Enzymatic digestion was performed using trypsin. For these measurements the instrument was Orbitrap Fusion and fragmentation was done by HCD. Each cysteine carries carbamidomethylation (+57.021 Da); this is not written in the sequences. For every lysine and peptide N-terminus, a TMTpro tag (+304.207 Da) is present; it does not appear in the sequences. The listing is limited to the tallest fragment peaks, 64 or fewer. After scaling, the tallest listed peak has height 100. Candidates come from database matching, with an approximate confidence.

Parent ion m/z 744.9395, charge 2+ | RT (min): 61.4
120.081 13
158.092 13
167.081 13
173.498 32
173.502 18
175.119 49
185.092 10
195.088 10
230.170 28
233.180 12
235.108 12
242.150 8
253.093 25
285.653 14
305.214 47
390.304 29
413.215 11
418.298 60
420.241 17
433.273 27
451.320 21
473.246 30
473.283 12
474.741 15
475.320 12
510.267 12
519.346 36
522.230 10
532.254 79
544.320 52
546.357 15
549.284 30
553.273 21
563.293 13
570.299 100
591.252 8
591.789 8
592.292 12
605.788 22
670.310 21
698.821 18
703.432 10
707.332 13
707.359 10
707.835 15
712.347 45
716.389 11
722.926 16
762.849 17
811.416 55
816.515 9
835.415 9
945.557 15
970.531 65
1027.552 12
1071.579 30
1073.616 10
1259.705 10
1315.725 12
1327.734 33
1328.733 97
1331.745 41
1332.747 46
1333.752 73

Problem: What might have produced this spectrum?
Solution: LTPSLEAGLQR 0.99

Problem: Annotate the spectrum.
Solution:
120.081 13 ?
158.092 13 y1-17
167.081 13 ?
173.498 32 ?
173.502 18 ?
175.119 49 y1
185.092 10 ?
195.088 10 ?
230.170 28 ?
233.180 12 ?
235.108 12 ?
242.150 8 int(AGL)
253.093 25 ?
285.653 14 ?
305.214 47 tag ion
390.304 29 a1
413.215 11 ?
418.298 60 b1
420.241 17 ?
433.273 27 ?
451.320 21 ?
473.246 30 ?
473.283 12 y4
474.741 15 ?
475.320 12 ?
510.267 12 ?
519.346 36 b2
522.230 10 ?
532.254 79 ?
544.320 52 y5
546.357 15 ?
549.284 30 ?
553.273 21 ?
563.293 13 ?
570.299 100 ?
591.252 8 ?
591.789 8 ?
592.292 12 ?
605.788 22 ?
670.310 21 ?
698.821 18 ?
703.432 10 b4
707.332 13 ?
707.359 10 ?
707.835 15 ?
712.347 45 ?
716.389 11 ?
722.926 16 ?
762.849 17 ?
811.416 55 ?
816.515 9 b5
835.415 9 ?
945.557 15 b6
970.531 65 y9
1027.552 12 ?
1071.579 30 y10
1073.616 10 b8
1259.705 10 ?
1315.725 12 ?
1327.734 33 ?
1328.733 97 ?
1331.745 41 ?
1332.747 46 ?
1333.752 73 ?

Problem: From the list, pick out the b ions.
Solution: b1, b2, b4, b5, b6 and b8.

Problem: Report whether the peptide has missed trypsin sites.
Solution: There are none.